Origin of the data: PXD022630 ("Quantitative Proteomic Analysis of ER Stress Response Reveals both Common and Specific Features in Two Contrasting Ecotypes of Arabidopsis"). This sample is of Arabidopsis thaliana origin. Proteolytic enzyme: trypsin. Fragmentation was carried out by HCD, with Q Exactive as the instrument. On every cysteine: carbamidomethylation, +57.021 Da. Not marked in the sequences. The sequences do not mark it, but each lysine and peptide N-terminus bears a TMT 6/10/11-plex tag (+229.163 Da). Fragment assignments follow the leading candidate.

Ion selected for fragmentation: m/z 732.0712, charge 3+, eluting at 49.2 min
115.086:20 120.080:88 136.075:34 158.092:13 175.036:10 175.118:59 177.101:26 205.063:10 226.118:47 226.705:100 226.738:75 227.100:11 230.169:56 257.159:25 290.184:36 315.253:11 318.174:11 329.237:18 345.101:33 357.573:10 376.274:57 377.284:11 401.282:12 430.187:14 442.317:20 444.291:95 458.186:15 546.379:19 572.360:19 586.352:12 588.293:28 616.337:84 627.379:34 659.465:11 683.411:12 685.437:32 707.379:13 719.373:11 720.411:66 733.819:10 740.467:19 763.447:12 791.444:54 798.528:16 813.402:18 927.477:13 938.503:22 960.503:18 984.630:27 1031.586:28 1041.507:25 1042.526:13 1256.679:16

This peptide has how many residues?
16 residues.

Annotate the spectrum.
120.08: imm F
136.08: imm Y
158.09: y1-NH3
175.12: y1
230.17: tag ion
257.16: y4-NH3 2+
329.24: b1
401.28: y3
442.32: b2
627.38: y5
720.41: b4
740.47: y6
763.45: a5
791.44: b5
938.50: b6
1031.59: y8
1256.68: y10

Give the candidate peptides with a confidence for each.
#1 VIYDAFPQYQLPEIIR [0.99]

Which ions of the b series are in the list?
b1, b2, b4, b5 and b6.